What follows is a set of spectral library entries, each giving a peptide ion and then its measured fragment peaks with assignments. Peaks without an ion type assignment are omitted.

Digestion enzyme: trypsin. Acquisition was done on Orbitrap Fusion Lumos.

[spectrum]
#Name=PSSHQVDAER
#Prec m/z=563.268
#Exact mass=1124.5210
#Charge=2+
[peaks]
110.071  14 (immonium H); 167.082  4 (b2-18); 175.119  23 (y1); 185.092  5 (b2);
197.103  3 (internal SH-28); 225.098  10 (internal SH); 254.114  4 (b3-18); 266.125  6 (internal HQ);
353.158  3 (internal SHQ); 375.199  31 (y3); 381.189  7 (a4); 409.184  5 (b4);
440.189  3 (internal SSHQ); 490.227  15 (y4); 537.244  7 (b5); 589.295  34 (y5);
699.343  6 (y6-18); 700.329  13 (y6-17); 717.350  62 (y6); 751.341  6 (b7);
854.411  58 (y7); 923.428  14 (y8-18); 941.445  37 (y8); 1010.466  11 (y9-18);
1028.473  46 (y9); 1125.527  100 (precursor)
Confidence: 99%

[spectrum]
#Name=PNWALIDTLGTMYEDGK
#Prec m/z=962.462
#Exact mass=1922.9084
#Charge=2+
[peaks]
159.092  15 (immonium W); 204.134  20 (y2); 212.103  100 (b2); 258.124  15 (internal WA);
273.134  9 (internal NW-28); 301.131  13 (internal NW); 319.162  30 (y3); 370.187  8 (a3);
371.206  10 (internal WAL); 372.167  17 (internal NWA); 381.156  13 (b3-17); 398.182  74 (b3);
408.142  9 (internal YED); 430.194  13 (y4-18); 441.224  17 (a4); 448.203  24 (y4);
452.194  42 (b4-17); 469.219  72 (b4); 554.308  15 (a5); 565.280  13 (b5-17);
582.304  28 (b5); 611.266  52 (y5); 742.307  32 (y6); 843.352  28 (y7);
882.363  9 (y8-18); 900.374  71 (y8); 1013.462  25 (y9); 1114.502  32 (y10);
1211.524  8 (y11-18); 1229.533  34 (y11); 1324.601  9 (y12-18); 1342.610  28 (y12);
1455.697  19 (y13); 1526.734  15 (y14)
Confidence: 90%
Also possible: NPWALIDTLGTMYEDGK (confidence 10%)

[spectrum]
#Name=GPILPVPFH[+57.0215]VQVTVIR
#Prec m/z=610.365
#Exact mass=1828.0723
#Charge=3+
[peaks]
155.081  8 (b2); 169.134  3 (internal PV-28); 175.119  2 (y1); 183.149  2 (internal PI-28);
197.129  2 (internal PV); 201.123  1 (internal VT); 211.144  1 (internal PI); 240.171  4 (a3);
268.166  8 (b3); 353.256  3 (a4); 381.249  1 (b4); 439.209  2 (internal PFH[+57.0215]);
538.277  1 (internal VPFH[+57.0215]); 587.390  1 (y5); 618.349  1 (y10-17^2); 715.445  5 (y6);
814.512  6 (y7); 1008.592  15 (y8); 1155.662  8 (y9); 1252.714  100 (y10);
1351.777  6 (y11); 1448.838  14 (y12); 1561.918  5 (y13)
Confidence: 90%

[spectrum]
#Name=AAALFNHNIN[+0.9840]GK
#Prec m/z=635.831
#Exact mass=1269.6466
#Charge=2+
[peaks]
120.081  24 (immonium F); 129.102  17 (y1-18); 143.082  51 (b2); 147.113  16 (y1);
204.134  39 (y2); 214.119  79 (b3); 252.109  21 (internal NH); 319.161  52 (y3);
513.221  21 (internal FNHN); 546.289  27 (y5); 683.348  34 (y6); 780.364  12 (y7-17);
797.390  42 (y7); 839.416  26 (b8); 927.436  22 (y8-17); 944.458  100 (y8);
952.497  12 (b9); 1040.520  16 (y9-17); 1057.540  49 (y9); 1128.582  41 (y10);
1199.623  13 (y11)
Confidence: 99%